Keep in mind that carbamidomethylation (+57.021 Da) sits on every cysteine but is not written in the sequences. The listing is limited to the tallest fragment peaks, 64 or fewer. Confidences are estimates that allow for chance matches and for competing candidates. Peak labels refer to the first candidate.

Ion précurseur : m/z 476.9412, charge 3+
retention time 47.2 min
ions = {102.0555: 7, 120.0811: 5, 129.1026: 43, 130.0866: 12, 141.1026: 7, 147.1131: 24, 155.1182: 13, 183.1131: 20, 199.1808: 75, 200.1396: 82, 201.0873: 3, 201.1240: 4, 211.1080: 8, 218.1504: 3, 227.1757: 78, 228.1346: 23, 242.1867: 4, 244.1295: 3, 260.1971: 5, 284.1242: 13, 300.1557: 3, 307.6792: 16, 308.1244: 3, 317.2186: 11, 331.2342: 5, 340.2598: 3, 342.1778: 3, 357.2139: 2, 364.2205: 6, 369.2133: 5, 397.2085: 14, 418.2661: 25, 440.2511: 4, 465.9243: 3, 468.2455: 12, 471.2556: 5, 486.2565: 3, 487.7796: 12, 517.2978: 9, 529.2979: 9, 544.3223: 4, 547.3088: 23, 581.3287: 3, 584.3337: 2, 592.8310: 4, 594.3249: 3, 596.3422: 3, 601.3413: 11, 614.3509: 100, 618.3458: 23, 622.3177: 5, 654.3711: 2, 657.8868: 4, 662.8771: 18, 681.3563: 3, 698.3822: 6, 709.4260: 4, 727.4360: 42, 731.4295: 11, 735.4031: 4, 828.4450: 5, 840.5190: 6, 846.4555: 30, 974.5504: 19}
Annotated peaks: E immonium 102.0555 | y1-H2O 129.1026 | y1-NH3 130.0866 | y1 147.1131 | a2 200.1396 | internal-AE 201.0873 | y4-NH3(2+) 201.1240 | b2-NH3 211.1080 | b2 228.1346 | y2-H2O 242.1867 | internal-KD 244.1295 | y2 260.1971 | internal-DLA 300.1557 | y3 317.2186 | b3 342.1778 | y7-H2O(2+) 357.2139 | y4 418.2661 | internal-NIKD 471.2556 | y9(2+) 487.7796 | y5-H2O 529.2979 | y10(2+) 544.3223 | y5 547.3088 | y11-NH3(2+) 592.8310 | y11(2+) 601.3413 | y6 618.3458 | y12(2+) 657.8868 | b6-NH3 681.3563 | b6 698.3822 | y7 731.4295 | y8-H2O 828.4450 | y8 846.4555 | y9 974.5504
Candidates:
* NLNIKDLAETGLK (almost certain)
Modified residues: none | Monoisotopic mass: 1427.7984 Da | Precursor mass error: +2.4 ppm | Matched intensity: 47% | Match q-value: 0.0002 | Measured neutral mass: 1427.802 Da | Order not fixed by the main ion series: none

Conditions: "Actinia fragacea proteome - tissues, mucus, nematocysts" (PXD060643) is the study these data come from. Organism: Actinia fragacea. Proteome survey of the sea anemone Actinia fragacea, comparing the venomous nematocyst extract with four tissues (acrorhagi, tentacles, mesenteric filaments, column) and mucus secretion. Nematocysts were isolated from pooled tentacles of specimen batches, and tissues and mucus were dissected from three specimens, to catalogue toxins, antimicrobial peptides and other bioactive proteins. Sample conditions: extract: SDT buffer protein extract, trypsin digest. Digestion was done with trypsin. The mass spectrometer used was Q Exactive HF, with HCD as the fragmentation method.